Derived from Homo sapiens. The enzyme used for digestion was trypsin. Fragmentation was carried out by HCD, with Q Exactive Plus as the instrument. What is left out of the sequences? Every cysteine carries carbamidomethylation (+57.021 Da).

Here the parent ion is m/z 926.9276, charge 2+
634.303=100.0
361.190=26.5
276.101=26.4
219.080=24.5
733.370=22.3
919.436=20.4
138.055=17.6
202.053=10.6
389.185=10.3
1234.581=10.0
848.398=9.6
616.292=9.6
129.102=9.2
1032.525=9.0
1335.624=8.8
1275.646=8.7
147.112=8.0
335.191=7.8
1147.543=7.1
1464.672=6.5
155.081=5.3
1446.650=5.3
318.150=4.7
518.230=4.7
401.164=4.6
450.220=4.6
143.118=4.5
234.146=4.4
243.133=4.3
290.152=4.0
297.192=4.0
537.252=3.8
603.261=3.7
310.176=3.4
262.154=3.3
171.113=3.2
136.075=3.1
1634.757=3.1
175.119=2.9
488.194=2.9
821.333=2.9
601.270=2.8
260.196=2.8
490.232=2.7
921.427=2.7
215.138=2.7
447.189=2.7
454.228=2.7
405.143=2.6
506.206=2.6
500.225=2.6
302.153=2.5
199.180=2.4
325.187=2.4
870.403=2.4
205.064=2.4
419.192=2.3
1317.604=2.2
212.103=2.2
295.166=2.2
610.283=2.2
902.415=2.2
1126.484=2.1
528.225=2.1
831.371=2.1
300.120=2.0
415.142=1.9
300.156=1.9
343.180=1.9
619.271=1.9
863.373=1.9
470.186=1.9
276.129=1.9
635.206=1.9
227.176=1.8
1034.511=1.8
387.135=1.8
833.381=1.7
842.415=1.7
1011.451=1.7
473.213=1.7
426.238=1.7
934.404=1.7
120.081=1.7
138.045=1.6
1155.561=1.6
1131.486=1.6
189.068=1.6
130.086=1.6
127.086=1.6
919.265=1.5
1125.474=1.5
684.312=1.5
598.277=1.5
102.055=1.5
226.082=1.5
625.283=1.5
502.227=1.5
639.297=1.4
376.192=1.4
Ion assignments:
y1 +K: 147.112
y2 +S: 234.146
y3 +T: 335.191
y4 +D: 450.220
y5 +S: 537.252
y6 +P: 634.303
y7 +V: 733.370
y8 +D: 848.398
y9 +A: 919.436
y10 +I: 1032.525
y11 +D: 1147.543
y12 +S: 1234.581
y13 +T: 1335.624
y14 +E: 1464.672
y16 +GI: 1634.757
b2 +AM(+15.99): 219.080
b3 +G: 276.101
b4 +I: 389.185
b5 +E: 518.230
b6 +T: 619.271
b8 +SD: 821.333
b9 +I: 934.404
y1-H2O: 129.102
y1-NH3: 130.086
y6-H2O: 616.292
y8-NH3: 831.371
y9-NH3: 902.415
y13-H2O: 1317.604
y14-H2O: 1446.650
b2-CH4SO: 155.081
b3-CH4SO: 212.103
b4-CH4SO: 325.187
b5-CH4SO: 454.228
b6-H2O: 601.270
a4: 361.190
a5: 490.232
GI-CO internal: 143.118
GI internal: 171.113
M(+15.99)G internal: 205.064
IE-CO internal: 215.138
IE internal: 243.133
PSD internal: 300.120
GIE internal: 300.156
M(+15.99)GI internal: 318.150
PSDT internal: 401.164
M(+15.99)GIE internal: 447.189
PSDTS internal: 488.194
E immonium: 102.055
Suggested sequence: AM(+15.99)GIETSDIADVPSDTSK
Match confidence: 99%
Close rivals: none
Theoretical neutral mass: 1851.8408 Da; Matched intensity: 74%; Cleavages seen: 16 of 17; Protein match: 1-phosphatidylinositol 4,5-bisphosphate phosphodiesterase beta-4 (PLCB4, Q15147); Residues: 854-871